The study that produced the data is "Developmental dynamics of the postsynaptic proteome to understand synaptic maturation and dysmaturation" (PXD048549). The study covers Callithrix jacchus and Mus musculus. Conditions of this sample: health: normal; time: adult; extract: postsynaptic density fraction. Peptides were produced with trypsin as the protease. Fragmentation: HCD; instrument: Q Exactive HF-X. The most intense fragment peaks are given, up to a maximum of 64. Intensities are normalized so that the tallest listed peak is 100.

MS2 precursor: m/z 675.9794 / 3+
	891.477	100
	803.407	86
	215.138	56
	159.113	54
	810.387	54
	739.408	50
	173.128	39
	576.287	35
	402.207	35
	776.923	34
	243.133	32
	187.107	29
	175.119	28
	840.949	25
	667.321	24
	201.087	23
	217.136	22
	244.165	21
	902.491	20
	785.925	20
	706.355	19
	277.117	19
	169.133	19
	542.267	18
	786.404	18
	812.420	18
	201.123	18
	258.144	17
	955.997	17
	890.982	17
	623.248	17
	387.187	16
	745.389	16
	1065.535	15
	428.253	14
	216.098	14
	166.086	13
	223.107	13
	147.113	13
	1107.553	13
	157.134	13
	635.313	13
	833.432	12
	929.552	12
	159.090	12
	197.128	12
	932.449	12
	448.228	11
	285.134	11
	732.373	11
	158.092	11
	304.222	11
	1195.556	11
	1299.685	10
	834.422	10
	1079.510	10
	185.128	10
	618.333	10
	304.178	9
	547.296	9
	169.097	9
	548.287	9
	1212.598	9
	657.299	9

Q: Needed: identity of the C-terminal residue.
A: Lysine, symbol K.

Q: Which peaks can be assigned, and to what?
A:
  147.113 y1+ +K
  635.313 y5+
  706.355 y6+ +A
  803.407 y7+ +P
  402.207 y7++
  932.449 y8+ +E
  1079.510 y9+ +F
  187.107 b2+ +SV
  258.144 b3+ +A
  387.187 b4+ +E
  786.404 b8+
  739.408 y7-CH4SO+
  169.097 b2-H2O+
  159.113 a2+
  657.299 internal PANQM[Oxidation]V

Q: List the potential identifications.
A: {"SVAEITNAC[Carboxymethyl]FEPANQM[Oxidation]VK": "99%"}

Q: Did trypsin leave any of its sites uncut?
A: No missed sites.

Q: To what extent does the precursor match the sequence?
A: Referenced to the computed m/z of 675.9801, the error is -1.0 ppm.